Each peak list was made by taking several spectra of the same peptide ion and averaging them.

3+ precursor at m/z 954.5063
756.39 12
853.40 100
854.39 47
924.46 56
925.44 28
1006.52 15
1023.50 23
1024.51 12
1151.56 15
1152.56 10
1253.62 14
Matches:
#1 AAVAYEPNKPLVIEDVQ[Deamidated]VAPPQAGEVR (prob. 0.45)
#2 AAVAYEPNKPLVIEDVQVAPPQ[Deamidated]AGEVR (prob. 0.25)
#3 AAVAYEPN[Deamidated]KPLVIEDVQVAPPQAGEVR (prob. 0.20)
Source protein: Alcohol dehydrogenase class-3 (FDH, P93629) | Position in protein: 14-40
Matched peaks (first sequence): y7 at 756.39 | y8 at 853.40 | y9 at 924.46 | y9 isotope at 925.44 | y10-NH3 at 1006.52 | y11 at 1152.56 | b12 at 1253.62

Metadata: Sample organism: Zea mays. Fragmented by HCD. Low-resolution MS/MS; allow 0.5 m/z on fragment masses.